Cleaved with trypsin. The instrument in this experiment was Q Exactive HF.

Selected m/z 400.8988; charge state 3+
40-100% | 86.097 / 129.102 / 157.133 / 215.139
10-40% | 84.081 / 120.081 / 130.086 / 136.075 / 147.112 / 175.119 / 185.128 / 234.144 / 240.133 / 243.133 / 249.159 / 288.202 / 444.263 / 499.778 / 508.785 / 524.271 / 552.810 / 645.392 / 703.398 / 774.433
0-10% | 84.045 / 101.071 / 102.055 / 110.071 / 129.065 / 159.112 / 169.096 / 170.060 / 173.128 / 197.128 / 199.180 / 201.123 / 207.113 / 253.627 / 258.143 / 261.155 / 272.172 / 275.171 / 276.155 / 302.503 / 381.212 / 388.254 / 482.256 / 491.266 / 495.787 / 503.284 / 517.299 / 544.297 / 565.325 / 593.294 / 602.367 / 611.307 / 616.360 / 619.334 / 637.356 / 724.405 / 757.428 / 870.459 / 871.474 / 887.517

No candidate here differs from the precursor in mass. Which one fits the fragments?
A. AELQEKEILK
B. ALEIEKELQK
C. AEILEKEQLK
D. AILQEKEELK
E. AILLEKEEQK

Candidate B. b and y ions that find a matching peak: 4 for A, 11 for B, 8 for C, 4 for D and 5 for E.

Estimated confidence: 0.99
Fragment assignments: 84.045 immonium E-H2O, 84.081 immonium K-NH3, 86.097 immonium L/I, 101.071 immonium Q, 102.055 immonium E, 129.102 y1-H2O, 130.086 y1-NH3, 147.112 y1, 157.133 a2, 185.128 b2, 215.139 int. LE-CO, 243.133 int. LE, 258.143 y2-NH3, 275.171 y2, 388.254 y3, 444.263 y7++, 499.778 y8-H2O++, 508.785 y8++, 517.299 y4, 565.325 y9++, 645.392 y5, 774.433 y6, 887.517 y7